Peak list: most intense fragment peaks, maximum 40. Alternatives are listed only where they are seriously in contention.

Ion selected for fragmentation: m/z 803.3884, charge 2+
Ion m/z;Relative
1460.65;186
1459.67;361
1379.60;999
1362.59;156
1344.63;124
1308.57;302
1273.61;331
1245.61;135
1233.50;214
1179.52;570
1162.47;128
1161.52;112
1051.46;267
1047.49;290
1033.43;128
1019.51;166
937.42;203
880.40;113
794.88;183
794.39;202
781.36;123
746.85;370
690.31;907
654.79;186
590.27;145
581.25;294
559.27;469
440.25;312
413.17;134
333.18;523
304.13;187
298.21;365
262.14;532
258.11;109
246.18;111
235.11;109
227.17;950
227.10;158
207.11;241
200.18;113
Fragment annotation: no ion series assigned
Proposed sequence: no confident match

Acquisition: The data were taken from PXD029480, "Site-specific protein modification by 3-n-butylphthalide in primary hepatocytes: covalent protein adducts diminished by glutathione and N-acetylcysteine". Sample origin: Rattus norvegicus. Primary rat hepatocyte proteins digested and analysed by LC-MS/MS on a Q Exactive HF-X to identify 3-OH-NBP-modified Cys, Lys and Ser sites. Cleavage enzyme: trypsin. Spectra from Q Exactive HF-X.